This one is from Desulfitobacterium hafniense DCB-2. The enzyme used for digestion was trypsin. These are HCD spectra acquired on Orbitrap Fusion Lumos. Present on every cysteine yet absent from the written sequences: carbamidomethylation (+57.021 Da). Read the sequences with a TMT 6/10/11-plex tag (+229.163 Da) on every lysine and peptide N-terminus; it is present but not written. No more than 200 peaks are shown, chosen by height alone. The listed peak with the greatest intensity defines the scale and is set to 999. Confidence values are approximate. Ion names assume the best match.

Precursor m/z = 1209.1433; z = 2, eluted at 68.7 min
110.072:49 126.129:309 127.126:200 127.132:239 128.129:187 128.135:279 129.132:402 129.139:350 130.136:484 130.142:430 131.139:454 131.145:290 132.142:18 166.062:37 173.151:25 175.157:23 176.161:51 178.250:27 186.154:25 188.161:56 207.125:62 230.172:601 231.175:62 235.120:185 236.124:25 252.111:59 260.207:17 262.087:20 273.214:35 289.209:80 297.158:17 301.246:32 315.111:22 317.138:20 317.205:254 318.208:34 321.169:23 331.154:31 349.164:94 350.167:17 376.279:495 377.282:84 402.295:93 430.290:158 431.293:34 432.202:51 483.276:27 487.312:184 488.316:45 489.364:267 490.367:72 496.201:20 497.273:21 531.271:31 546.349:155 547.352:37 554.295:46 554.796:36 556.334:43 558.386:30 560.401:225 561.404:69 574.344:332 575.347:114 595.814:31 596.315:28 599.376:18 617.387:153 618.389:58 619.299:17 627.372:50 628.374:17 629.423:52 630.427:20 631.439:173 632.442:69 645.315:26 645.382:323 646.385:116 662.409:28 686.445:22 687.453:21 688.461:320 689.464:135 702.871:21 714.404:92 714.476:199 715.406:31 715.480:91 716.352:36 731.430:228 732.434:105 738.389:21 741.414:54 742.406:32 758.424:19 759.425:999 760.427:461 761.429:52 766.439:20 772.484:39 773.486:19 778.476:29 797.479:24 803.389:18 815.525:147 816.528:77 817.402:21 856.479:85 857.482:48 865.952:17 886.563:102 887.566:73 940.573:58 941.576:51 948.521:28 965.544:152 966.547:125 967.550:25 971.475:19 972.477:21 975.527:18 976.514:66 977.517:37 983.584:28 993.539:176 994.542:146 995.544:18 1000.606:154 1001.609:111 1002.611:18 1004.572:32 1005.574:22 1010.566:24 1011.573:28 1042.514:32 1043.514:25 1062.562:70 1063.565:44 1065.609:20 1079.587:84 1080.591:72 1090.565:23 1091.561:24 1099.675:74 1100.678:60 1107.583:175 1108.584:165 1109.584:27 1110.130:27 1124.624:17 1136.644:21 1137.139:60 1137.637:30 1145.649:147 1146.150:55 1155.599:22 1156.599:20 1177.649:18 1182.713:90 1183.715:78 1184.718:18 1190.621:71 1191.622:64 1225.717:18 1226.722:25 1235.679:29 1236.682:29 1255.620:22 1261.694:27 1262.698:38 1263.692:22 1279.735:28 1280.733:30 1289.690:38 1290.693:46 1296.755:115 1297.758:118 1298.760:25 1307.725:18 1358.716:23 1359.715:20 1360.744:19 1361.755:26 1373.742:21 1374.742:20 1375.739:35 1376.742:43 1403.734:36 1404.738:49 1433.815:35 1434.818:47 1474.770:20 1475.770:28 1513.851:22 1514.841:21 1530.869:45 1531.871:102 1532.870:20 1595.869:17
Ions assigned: 376.279 y1 +K; 489.364 y2 +L; 560.401 y3 +A; 631.439 y4 +A; 778.476 y5 +M(+15.99); 317.205 b1 +S; 430.290 b2 +L; 487.312 b3 +G; 574.344 b4 +S; 645.382 b5 +A; 759.425 b6 +N; 856.479 b7 +P; 993.539 b8 +H; 1107.583 b9 +N; 554.295 b9^2+; 714.476 y5-CH4SO; 815.525 y6-CH4SO; 886.563 y7-CH4SO; 1000.606 y8-CH4SO; 1099.675 y9-CH4SO; 556.334 b4-H2O; 627.372 b5-H2O; 741.414 b6-H2O; 742.406 b6-NH3; 975.527 b8-H2O; 976.514 b8-NH3; 1090.565 b9-NH3; 1190.621 b10-CH4SO; 619.299 b10-NH3^2+; 1289.690 b11-CH4SO; 1403.734 b12-CH4SO; 1474.770 b13-CH4SO; 289.209 a1; 402.295 a2; 546.349 a4; 617.387 a5; 731.430 a6; 965.544 a8; 1079.587 a9; 207.125 internal-PH-CO; 235.120 internal-PH; 252.111 internal-HN; 262.087 internal-NM(+15.99); 349.164 internal-NPH; 496.201 internal-PHNM(+15.99); 110.072 Imm-H; 230.172 whole tag; 126.129 reporter ion; 127.126 reporter ion; 127.132 reporter ion; 128.129 reporter ion; 128.135 reporter ion; 129.132 reporter ion; 129.139 reporter ion; 130.136 reporter ion; 130.142 reporter ion; 131.139 reporter ion; 131.145 reporter ion; 132.142 reporter ion M+1; 231.175 whole tag M+1; 236.124 internal-PH M+1; 318.208 b1 M+1; 350.167 internal-NPH M+1; 377.282 y1 M+1; 431.293 b2 M+1; 488.316 b3 M+1; 490.367 y2 M+1; 547.352 a4 M+1; 554.796 b9^2+ M+1; 561.404 y3 M+1; 575.347 b4 M+1; 618.389 a5 M+1; 628.374 b5-H2O M+1; 632.442 y4 M+1; 646.385 b5 M+1; 715.480 y5-CH4SO M+1; 732.434 a6 M+1; 760.427 b6 M+1; 761.429 b6 M+2; 816.528 y6-CH4SO M+1; 857.482 b7 M+1; 887.566 y7-CH4SO M+1; 966.547 a8 M+1; 967.550 a8 M+2; 977.517 b8-NH3 M+1; 994.542 b8 M+1; 995.544 b8 M+2; 1001.609 y8-CH4SO M+1; 1002.611 y8-CH4SO M+2; 1080.591 a9 M+1; 1091.561 b9-NH3 M+1; 1100.678 y9-CH4SO M+1; 1108.584 b9 M+1; 1109.584 b9 M+2; 1191.622 b10-CH4SO M+1; 1290.693 b11-CH4SO M+1; 1404.738 b12-CH4SO M+1; 1475.770 b13-CH4SO M+1
Potential peptides:
1. SLGSANPHNM(+15.99)VNATM(+15.99)AALK (prob. 0.99)
Theoretical neutral mass: 2416.2608 Da
Intensity explained: 78%
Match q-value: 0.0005
Taxon: Desulfitobacterium hafniense
Order not fixed by the main ion series: M10-T14